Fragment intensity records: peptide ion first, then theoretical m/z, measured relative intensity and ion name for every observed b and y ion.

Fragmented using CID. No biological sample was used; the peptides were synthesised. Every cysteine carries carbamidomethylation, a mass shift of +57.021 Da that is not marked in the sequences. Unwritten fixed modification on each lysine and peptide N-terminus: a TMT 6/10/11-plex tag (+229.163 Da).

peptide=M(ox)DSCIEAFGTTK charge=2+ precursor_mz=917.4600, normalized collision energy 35
376.276[14] [y1]
377.206[4] [b1]
477.323[9] [y2]
492.233[14] [b2]
578.371[6] [y3]
579.265[3] [b3]
635.393[27] [y4]
739.295[7] [b4]
782.461[18] [y5]
852.379[18] [b5]
853.498[100] [y6]
981.422[16] [b6]
982.541[22] [y7]
1052.459[8] [b7]
1095.625[6] [y8]
1199.527[16] [b8]
1255.655[7] [y9]
1256.549[8] [b9]
1342.687[39] [y10]
1357.597[3] [b10]
1457.714[9] [y11]
1458.644[7] [b11]

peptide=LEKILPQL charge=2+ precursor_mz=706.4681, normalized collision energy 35
260.160[1] [y2]
343.254[3] [b1]
357.213[20] [y3]
470.297[4] [y4]
470.823[6] [y6²⁺]
472.297[41] [b2]
528.365[100] [b5²⁺]
576.891[8] [b6²⁺]
640.921[47] [b7²⁺]
829.555[7] [b3]
940.639[5] [y6]
942.639[19] [b4]
1055.723[66] [b5]
1069.682[4] [y7]

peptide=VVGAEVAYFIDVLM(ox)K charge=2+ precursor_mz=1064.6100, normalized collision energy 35
329.239[24] [b1]
376.276[27] [y1]
428.307[27] [b2]
485.328[12] [b3]
523.311[11] [y2]
556.366[19] [b4]
636.395[28] [y3]
637.357[7] [y8²⁺]
672.875[9] [y9²⁺]
685.408[82] [b5]
722.410[1] [y10²⁺]
735.464[54] [y4]
784.477[75] [b6]
786.931[29] [y11²⁺]
822.449[4] [y12²⁺]
850.491[45] [y5]
850.960[12] [y13²⁺]
855.514[85] [b7]
963.575[47] [y6]
1018.577[96] [b8]
1110.643[53] [y7]
1165.646[54] [b9]
1273.706[54] [y8]
1278.729[58] [b10]
1344.744[100] [y9]
1393.756[75] [b11]
1443.812[30] [y10]
1492.825[34] [b12]
1572.854[18] [y11]
1605.909[33] [b13]
1643.892[11] [y12]
1700.913[34] [y13]
1752.944[9] [b14]
1799.981[38] [y14]

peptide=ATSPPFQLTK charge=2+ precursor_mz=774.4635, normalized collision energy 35
301.207[18] [b1]
376.276[18] [y1]
402.255[25] [b2]
477.323[23] [y2]
481.797[2] [y6²⁺]
489.287[51] [b3]
530.324[38] [y7²⁺]
573.840[2] [y8²⁺]
586.340[1] [b4]
590.407[20] [y3]
718.466[11] [y4]
830.461[7] [b6]
865.534[5] [y5]
958.520[14] [b7]
962.587[22] [y6]
1059.640[100] [y7]
1071.604[10] [b8]
1146.672[24] [y8]
1172.651[8] [b9]
1247.720[20] [y9]

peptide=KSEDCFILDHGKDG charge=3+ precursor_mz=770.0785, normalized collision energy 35
337.734[2] [b2²⁺]
371.706[23] [y5²⁺]
402.255[5] [b3²⁺]
429.219[7] [y6²⁺]
459.768[67] [b4²⁺]
485.761[11] [y7²⁺]
539.784[28] [b5²⁺]
542.303[3] [y8²⁺]
548.324[10] [y3]
587.428[18] [b1]
605.346[64] [y4]
613.318[70] [b6²⁺]
615.838[5] [y9²⁺]
669.860[62] [b7²⁺]
674.460[8] [b2]
695.853[16] [y10²⁺]
726.402[67] [b8²⁺]
742.405[100] [y5]
753.366[18] [y11²⁺]
783.916[84] [b9²⁺]
803.503[3] [b3]
852.445[26] [b10²⁺]
857.431[39] [y6]
861.404[5] [y13²⁺]
880.956[5] [b11²⁺]
918.530[25] [b4]
970.516[33] [y7]
1059.585[3] [b12²⁺]
1078.560[8] [b5]
1083.600[8] [y8]
1225.629[7] [b6]
1230.668[3] [y9]
1338.713[8] [b7]
1390.699[8] [y10]
1451.797[5] [b8]
1566.824[13] [b9]

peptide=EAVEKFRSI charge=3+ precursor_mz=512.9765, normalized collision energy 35
219.134[4] [y2]
359.213[8] [b1]
375.235[2] [y3]
430.250[8] [b2]
440.284[100] [y5²⁺]
504.806[4] [y6²⁺]
508.313[9] [b5²⁺]
522.303[3] [y4]
529.318[8] [b3]
554.340[4] [y7²⁺]
581.847[24] [b6²⁺]
589.858[14] [y8²⁺]
658.361[17] [b4]

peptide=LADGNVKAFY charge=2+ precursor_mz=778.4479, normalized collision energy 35
343.254[15] [b1]
414.291[12] [b2]
529.318[97] [b3]
578.858[49] [b7²⁺]
586.340[3] [b4]
614.377[63] [b8²⁺]
687.911[51] [b9²⁺]
700.383[13] [b5]
757.445[13] [y4]
799.451[9] [b6]
856.513[5] [y5]
970.556[3] [y6]
1027.577[100] [y7]
1142.604[15] [y8]
1213.641[21] [y9]

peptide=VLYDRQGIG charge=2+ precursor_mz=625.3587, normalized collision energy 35
329.239[28] [b1]
374.203[1] [y4]
438.761[27] [b5²⁺]
442.323[25] [b2]
502.790[7] [b6²⁺]
530.305[97] [y5]
531.301[41] [b7²⁺]
587.843[29] [b8²⁺]
605.386[19] [b3]
645.331[9] [y6]
720.413[100] [b4]
808.395[27] [y7]
876.514[6] [b5]
921.479[66] [y8]
1004.573[1] [b6]
1061.594[2] [b7]

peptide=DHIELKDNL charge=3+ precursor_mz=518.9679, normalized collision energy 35
298.174[20] [b3²⁺]
362.695[100] [b4²⁺]
416.260[13] [y5²⁺]
419.237[20] [b5²⁺]
480.782[47] [y6²⁺]
482.256[80] [b2]
537.324[13] [y7²⁺]
595.340[27] [b3]
597.866[67] [b6²⁺]
655.379[47] [b7²⁺]
712.401[27] [b8²⁺]
718.430[20] [y4]
724.383[13] [b4]
831.514[20] [y5]
960.556[7] [y6]